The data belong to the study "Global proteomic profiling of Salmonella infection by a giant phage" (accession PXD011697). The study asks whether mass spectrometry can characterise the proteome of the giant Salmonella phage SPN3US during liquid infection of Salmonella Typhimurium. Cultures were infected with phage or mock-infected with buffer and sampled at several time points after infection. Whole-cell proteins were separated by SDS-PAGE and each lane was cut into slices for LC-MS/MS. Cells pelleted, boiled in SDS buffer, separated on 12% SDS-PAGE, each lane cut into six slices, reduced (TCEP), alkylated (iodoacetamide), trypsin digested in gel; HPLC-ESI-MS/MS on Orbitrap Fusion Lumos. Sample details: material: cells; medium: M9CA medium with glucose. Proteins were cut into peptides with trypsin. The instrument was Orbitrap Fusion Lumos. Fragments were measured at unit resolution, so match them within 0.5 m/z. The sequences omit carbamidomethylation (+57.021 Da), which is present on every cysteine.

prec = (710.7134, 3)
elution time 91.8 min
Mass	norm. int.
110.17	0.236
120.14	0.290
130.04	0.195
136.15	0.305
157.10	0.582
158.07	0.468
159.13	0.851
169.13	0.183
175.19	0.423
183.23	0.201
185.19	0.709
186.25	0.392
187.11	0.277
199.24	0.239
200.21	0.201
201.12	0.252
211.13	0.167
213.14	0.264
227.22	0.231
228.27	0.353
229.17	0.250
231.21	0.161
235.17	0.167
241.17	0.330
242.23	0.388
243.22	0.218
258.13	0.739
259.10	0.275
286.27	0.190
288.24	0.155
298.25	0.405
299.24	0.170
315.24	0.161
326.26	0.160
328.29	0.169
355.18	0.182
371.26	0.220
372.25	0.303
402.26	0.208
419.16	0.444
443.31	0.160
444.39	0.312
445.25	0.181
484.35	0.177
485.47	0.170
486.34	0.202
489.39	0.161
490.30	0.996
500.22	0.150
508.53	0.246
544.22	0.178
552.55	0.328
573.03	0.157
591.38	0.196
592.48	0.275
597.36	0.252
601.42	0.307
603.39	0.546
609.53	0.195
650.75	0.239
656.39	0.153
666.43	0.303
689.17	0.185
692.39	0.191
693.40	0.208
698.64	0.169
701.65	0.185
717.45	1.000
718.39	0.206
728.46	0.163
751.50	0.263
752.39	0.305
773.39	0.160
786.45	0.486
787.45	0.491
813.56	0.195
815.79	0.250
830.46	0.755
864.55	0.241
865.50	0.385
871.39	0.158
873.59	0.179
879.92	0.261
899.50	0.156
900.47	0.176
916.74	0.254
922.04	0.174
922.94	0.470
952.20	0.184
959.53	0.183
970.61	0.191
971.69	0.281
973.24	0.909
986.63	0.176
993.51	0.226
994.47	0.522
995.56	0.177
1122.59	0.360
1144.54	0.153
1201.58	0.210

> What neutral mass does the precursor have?
Take the m/z, subtract 1.00728, multiply what remains by 3, and you get 2129.118 Da.

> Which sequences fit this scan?
NAWQRPYLDGVLNIAPFR [0.99]

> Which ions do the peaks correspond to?
* 175.19 = y1 +R
* 419.16 = y3 +PF
* 490.30 = y4 +A
* 603.39 = y5 +I
* 717.45 = y6 +N
* 830.46 = y7 +L
* 986.63 = y9 +GV
* 879.92 = y15²⁺
* 973.24 = y16²⁺ +W
* 372.25 = b3 +NAW
* 500.22 = b4 +Q
* 656.39 = b5 +R
* 1144.54 = b9
* 573.03 = b9²⁺
* 1201.58 = b10 +G
* 601.42 = b10²⁺
* 650.75 = b11²⁺ +V
* 157.10 = y1-H2O
* 402.26 = y3-NH3
* 169.13 = b2-NH3
* 355.18 = b3-NH3
* 592.48 = b10-H2O²⁺
* 120.14 = imm(F)
* 136.15 = imm(Y)
* 159.13 = imm(W)
* 718.39 = y6 13C